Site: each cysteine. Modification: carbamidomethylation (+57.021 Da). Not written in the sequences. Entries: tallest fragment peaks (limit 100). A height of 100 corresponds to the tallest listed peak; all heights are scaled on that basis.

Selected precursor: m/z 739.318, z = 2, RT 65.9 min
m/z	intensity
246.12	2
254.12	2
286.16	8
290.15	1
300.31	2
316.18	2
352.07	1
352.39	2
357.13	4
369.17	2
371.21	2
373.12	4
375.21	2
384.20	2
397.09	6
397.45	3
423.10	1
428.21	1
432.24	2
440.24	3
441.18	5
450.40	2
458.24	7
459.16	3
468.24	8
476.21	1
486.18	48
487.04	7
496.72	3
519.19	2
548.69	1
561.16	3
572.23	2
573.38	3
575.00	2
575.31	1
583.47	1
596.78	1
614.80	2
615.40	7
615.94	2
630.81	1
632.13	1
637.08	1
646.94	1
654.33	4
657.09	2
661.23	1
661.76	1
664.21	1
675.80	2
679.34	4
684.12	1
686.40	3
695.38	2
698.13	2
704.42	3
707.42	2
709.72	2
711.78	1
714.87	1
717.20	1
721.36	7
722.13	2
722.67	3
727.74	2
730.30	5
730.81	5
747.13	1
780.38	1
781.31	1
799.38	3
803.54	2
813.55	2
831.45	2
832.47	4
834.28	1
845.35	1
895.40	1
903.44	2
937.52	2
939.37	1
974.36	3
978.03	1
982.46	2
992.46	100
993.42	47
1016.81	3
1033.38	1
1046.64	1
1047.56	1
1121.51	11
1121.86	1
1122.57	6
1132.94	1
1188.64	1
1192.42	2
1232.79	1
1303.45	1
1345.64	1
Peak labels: y2 +AR at 246.12, y3 +W at 432.24, y5 +CS at 679.34, y8 +PDT at 992.46, y8 2+ at 496.72, y9 +E at 1121.51, y11 2+ +DA at 654.33, b3 +GLD at 286.16, b4 +A at 357.13, b5 +E at 486.18, b8 +PDT at 799.38, y8-H2O at 974.36, b5-H2O at 468.24, a5 at 458.24, prec-H2O 2+ at 730.30, b5 M+1 at 487.04, y8 M+1 at 993.42
Proposed peptide: GLDAEPDTCSWAR
How sure: confident, 99%
PTMs: only the fixed ones | Elemental formula: C61H92N18O23S | Monoisotopic mass: 1476.6303 Da | Explained intensity: 60% | From protein: Propionyl-CoA carboxylase alpha chain, mitochondrial (AB1Y20_020097, A0AB34JU76) | Residues: 558-570 | Neutral mass: 1476.621 Da

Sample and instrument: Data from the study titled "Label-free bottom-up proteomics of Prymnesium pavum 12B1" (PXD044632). organism=Prymnesium parvum. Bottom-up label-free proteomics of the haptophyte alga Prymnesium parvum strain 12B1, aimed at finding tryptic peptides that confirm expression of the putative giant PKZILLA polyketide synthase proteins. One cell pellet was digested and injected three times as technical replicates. Proteins were digested with trypsin. Run on Orbitrap Fusion, fragmented with CID. Expect fragment mass errors of up to 0.5 m/z.